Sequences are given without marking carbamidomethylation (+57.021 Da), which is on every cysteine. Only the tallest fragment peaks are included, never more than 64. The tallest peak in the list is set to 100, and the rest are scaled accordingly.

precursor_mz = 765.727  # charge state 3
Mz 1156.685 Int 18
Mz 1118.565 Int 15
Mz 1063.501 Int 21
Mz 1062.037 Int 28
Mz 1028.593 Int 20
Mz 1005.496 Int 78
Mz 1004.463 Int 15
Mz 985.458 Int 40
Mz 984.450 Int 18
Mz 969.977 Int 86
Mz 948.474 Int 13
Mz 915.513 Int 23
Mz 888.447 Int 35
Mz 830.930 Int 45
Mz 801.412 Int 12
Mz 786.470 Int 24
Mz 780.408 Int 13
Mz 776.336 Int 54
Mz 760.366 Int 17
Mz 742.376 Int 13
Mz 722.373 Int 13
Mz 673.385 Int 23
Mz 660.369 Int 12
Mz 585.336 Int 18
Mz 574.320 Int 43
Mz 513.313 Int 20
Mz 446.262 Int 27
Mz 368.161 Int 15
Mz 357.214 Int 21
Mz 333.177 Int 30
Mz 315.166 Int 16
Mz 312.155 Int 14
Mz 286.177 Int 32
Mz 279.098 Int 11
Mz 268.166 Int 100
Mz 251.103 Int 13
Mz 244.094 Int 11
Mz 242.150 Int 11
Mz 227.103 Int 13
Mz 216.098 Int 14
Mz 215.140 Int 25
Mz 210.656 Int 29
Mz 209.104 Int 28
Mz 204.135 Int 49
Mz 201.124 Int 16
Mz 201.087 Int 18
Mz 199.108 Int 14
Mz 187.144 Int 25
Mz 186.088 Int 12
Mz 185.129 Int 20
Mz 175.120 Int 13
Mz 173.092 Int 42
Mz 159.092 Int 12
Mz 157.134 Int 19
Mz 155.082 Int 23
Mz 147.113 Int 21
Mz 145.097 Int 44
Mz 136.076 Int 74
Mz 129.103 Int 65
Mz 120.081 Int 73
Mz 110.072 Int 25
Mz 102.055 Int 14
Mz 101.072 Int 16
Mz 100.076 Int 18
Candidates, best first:
#1 ATLAYN(deam)TNECKLELVQLEGK (0.98)
Molecular formula: C99H163N25O35S
Cleavages seen: 16 of 19
Order not shown by the fragments: A1-T2, N8-C10
Labelled peaks:
m/z 147.113: y1
m/z 204.135: y2
m/z 333.177: y3
m/z 446.262: y4
m/z 574.320: y5
m/z 673.385: y6
m/z 786.470: y7
m/z 915.513: y8
m/z 1028.593: y9
m/z 1156.685: y10
m/z 780.408: y13^2
m/z 830.930: y14^2
m/z 888.447: y15^2
m/z 969.977: y16^2
m/z 1005.496: y17^2
m/z 1062.037: y18^2
m/z 173.092: b2
m/z 286.177: b3
m/z 357.214: b4
m/z 129.103: y1-18
m/z 315.166: y3-18
m/z 155.082: b2-18
m/z 268.166: b3-18
m/z 145.097: a2
m/z 157.134: int LA-28
m/z 185.129: int LA
m/z 187.144: int TL-28
m/z 215.140: int TL
m/z 216.098: int TN
m/z 242.150: int QL
m/z 244.094: int NE
m/z 251.103: int YN(deam)-28
m/z 279.098: int YN(deam)
m/z 101.072: immonium Q
m/z 102.055: immonium E
m/z 136.076: immonium Y

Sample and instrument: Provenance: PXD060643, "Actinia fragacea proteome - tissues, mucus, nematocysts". This one is from Actinia fragacea. Sample conditions: extract: SDT buffer protein extract, trypsin digest. Digested with trypsin. Mass spectrometer Q Exactive HF, fragmentation HCD.